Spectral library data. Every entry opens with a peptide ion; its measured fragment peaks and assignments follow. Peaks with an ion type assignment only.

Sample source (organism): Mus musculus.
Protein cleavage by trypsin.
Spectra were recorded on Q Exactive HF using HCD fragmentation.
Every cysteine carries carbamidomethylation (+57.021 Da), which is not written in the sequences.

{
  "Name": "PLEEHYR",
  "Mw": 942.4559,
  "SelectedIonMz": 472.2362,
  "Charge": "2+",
  "m_z": [110.072,112.087,136.076,157.109,158.093,175.119,183.149,211.144,215.139,243.134,249.098,259.092,267.109,273.135,293.640,301.130,321.156,338.182,340.187,358.162,367.167,372.177,378.141,396.152,412.163,423.709,430.173,458.215,469.229,475.242,509.236,559.214,586.274,587.259,604.285,715.317,716.300,733.327,828.402,829.386,846.412],
  "int": [20,2,13,2,6,39,98,23,7,5,8,1,8,5,2,9,7,18,5,4,1,1,13,16,3,5,4,11,2,42,6,3,7,4,43,15,7,100,2,7,84],
  "assignment": ["imm. H","imm. R-NH3","imm. Y","y1-H2O","y1-NH3","y1","a2","b2","LE-CO internal","LE internal","EH-H2O internal","EE internal","EH internal","HY-CO internal","y4-H2O++","HY internal","y2-NH3","y2","b3","y5-H2O++","y5++","LEE internal","EEH-H2O internal","EEH internal","EHY-H2O internal","y6++","EHY internal","y3-NH3","b4","y3","LEEH internal","EEHY internal","y4-H2O","y4-NH3","y4","y5-H2O","y5-NH3","y5","y6-H2O","y6-NH3","y6"]
}
Match confidence: high